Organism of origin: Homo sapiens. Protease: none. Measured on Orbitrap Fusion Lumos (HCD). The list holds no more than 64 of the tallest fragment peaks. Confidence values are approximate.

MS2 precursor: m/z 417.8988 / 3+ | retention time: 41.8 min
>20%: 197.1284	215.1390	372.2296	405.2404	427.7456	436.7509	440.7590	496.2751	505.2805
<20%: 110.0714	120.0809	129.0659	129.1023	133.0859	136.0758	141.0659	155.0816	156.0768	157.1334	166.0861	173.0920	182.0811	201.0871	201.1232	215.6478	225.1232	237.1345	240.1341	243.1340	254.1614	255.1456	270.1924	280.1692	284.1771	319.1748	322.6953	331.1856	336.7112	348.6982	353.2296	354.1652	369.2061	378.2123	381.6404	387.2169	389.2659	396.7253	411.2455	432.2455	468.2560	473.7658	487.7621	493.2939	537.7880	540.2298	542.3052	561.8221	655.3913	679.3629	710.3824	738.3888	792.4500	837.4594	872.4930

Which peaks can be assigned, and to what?
y1 +H = 156.0768, y2 +V = 255.1456, y3 +R = 411.2455, y4 2+ +R = 284.1771, y5 2+ +E = 348.6982, y6 2+ +L = 405.2404, y7 2+ +A = 440.7590, y8 2+ +E = 505.2805, y9 2+ +L = 561.8221, b2 +EL = 243.1340, y2-H2O = 237.1345, y5-NH3 = 679.3629, y6-NH3 = 792.4500, y6-NH3 2+ = 396.7253, y7-NH3 2+ = 432.2455, y8-H2O 2+ = 496.2751, b2-H2O = 225.1232, b3-H2O = 354.1652, a2 = 215.1390, int. EA-CO = 173.0920, int. EA = 201.0871, H immonium = 110.0714

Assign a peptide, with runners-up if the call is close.
ELEALERRVH 99%

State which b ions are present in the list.
b2.

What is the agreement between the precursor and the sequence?
The calculated m/z comes out at 417.8983, for an error of +1.1 ppm.

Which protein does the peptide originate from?
Phosphoenolpyruvate carboxykinase [GTP], mitochondrial (PCK2, Q16822), residues 629 to 638.